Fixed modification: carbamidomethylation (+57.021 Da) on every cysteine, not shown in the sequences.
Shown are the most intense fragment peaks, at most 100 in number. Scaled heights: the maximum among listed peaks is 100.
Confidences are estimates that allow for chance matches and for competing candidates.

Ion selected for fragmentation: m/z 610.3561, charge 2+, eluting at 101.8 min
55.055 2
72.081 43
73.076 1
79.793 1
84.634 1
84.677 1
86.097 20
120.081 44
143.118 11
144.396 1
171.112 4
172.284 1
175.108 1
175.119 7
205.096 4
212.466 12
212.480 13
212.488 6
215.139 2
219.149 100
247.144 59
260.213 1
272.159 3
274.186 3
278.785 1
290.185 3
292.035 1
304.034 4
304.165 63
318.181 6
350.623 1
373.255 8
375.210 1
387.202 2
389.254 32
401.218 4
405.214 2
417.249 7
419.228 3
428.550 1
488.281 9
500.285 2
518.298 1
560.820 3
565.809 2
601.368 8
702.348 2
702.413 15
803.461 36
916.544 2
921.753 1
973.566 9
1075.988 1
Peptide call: VFGITTLDVVR (0.99)
Mods: none
Formula: C56H94N14O16
Calculated mass: 1218.6972 Da
Precursor error: +0.3 ppm
Taxon: Cryptococcus neoformans
Order taken from the database: none
Peak annotations: 72.081 = immonium V; 86.097 = immonium L/I; 120.081 = immonium F; 143.118 = int GI-CO; 171.112 = int GI; 175.119 = y1; 205.096 = int FG; 215.139 = int IT; 219.149 = a2; 247.144 = b2; 272.159 = int GIT; 274.186 = y2; 304.165 = b3; 318.181 = int FGI; 373.255 = y3; 389.254 = a4; 417.249 = b4; 419.228 = int FGIT; 488.281 = y4; 500.285 = b5-H2O; 518.298 = b5; 560.820 = y10(2+); 601.368 = y5; 702.413 = y6; 803.461 = y7; 916.544 = y8; 973.566 = y9

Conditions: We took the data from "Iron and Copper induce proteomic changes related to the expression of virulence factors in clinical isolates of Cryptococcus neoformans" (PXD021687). This one is from Cryptococcus neoformans VNI. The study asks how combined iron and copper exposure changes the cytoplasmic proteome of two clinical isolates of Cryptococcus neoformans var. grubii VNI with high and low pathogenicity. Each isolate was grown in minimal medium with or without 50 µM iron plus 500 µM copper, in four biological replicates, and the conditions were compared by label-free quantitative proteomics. Sample details: strain: clinical isolate 2807 (VNI); material: cytoplasmic protein extract of yeast cells; medium: minimal medium. Peptides were generated by digestion with trypsin. Acquired on Q Exactive HF.